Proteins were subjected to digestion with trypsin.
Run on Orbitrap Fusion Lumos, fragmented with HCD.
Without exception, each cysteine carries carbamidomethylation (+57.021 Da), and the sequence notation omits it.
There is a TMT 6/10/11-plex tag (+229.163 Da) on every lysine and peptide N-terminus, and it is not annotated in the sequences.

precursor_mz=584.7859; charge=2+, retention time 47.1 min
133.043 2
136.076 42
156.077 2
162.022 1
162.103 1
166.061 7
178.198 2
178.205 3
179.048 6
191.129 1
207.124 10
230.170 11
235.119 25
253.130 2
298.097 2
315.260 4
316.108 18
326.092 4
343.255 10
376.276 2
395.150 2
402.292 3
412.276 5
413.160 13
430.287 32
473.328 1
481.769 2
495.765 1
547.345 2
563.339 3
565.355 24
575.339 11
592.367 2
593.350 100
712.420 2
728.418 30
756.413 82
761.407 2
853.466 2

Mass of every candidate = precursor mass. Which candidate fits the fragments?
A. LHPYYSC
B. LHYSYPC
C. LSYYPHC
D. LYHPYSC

C, namely LSYYPHC.

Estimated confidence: firm, 99%
Fragment matches:
133.043	imm(C(cam))
136.076	imm(Y)
179.048	y1
207.124	internal PH-CO
230.170	whole tag
235.119	internal PH
298.097	y2-H2O
315.260	a1
316.108	y2
343.255	b1
395.150	y3-H2O
402.292	a2
412.276	b2-H2O
413.160	y3
430.287	b2
495.765	b6++
565.355	a3
575.339	b3-H2O
593.350	b3
728.418	a4
756.413	b4
853.466	b5